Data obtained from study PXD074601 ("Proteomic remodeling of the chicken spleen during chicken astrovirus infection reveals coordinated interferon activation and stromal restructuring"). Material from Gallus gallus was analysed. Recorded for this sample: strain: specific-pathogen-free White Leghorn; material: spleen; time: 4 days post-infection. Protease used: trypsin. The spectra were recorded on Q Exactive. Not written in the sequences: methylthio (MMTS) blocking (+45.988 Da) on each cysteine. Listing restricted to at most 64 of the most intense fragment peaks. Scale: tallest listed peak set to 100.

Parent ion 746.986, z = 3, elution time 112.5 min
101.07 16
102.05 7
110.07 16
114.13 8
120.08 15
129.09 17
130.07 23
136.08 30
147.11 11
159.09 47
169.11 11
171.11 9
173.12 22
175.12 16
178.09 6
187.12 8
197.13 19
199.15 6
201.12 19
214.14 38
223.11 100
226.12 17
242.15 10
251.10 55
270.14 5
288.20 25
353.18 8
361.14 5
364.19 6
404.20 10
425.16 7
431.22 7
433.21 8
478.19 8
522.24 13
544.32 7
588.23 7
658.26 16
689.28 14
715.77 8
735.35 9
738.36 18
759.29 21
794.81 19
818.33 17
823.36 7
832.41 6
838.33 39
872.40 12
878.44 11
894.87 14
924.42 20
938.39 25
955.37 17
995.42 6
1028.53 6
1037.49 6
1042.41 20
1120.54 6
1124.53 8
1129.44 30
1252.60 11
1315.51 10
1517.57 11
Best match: SYLSLSASDWSSHETYTCR, 99%
Calculated mass: 2237.9358 Da
Bonds covered: 15 of 18
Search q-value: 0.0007
Precursor neutral mass: 2237.936 Da
Specificity: one end was not made by the enzyme
Order not shown by the fragments: S1-Y2, H13-E14, T17-C18
Identified fragments:
- 110.07: Imm-H
- 136.08: Imm-Y
- 159.09: Imm-W
- 175.12: y1
- 201.12: int. LS
- 223.11: a2
- 251.10: b2
- 361.14: int. SASD
- 364.19: b3
- 425.16: y3
- 433.21: b4-18
- 478.19: y7^2+
- 588.23: y4
- 658.26: y10^2+
- 689.28: y5
- 715.77: y11^2+
- 759.29: y12^2+
- 794.81: y13^2+
- 838.33: y14^2+
- 894.87: y15^2+
- 938.39: y16^2+
- 955.37: y7
- 1042.41: y8
- 1129.44: y9
- 1315.51: y10
- 1517.57: y12